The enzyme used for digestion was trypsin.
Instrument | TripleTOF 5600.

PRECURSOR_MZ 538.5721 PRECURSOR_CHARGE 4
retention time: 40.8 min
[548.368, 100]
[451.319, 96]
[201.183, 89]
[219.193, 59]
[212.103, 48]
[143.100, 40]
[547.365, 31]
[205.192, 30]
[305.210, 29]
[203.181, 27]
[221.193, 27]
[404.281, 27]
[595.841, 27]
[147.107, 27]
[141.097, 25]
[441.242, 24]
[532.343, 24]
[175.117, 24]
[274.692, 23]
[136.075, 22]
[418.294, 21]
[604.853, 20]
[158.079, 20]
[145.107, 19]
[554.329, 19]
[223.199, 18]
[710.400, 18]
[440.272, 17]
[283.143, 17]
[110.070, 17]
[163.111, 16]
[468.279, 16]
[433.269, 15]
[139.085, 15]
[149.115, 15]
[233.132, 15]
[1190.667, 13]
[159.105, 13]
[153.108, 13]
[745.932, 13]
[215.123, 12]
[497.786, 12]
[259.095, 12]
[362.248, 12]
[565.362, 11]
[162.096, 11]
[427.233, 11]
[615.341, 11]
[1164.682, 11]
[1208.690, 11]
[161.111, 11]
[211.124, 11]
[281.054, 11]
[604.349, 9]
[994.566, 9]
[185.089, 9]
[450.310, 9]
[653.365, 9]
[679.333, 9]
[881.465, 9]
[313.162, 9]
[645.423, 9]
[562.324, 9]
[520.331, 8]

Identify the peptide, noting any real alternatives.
{"[+304.2054]-QRYEILTPNAIPK[+304.2054]": 0.99}

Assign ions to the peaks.
136.075 (imm(Y)), 274.692 (y_2++), 283.143 (int. PNA), 433.269 (b_1), 441.242 (b_4++), 451.319 (y_1), 497.786 (b_5++), 548.368 (y_2), 554.329 (b_6++), 595.841 (b_7-H2O++), 604.853 (b_7++), 653.365 (b_8++), 710.400 (b_9++), 745.932 (b_10++), 881.465 (b_4), 994.566 (b_5), 1190.667 (b_7-H2O), 1208.690 (b_7)

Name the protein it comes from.
Myosin-10 (MYH10, P35580), residues 726 to 738 (shared; other genes: 1).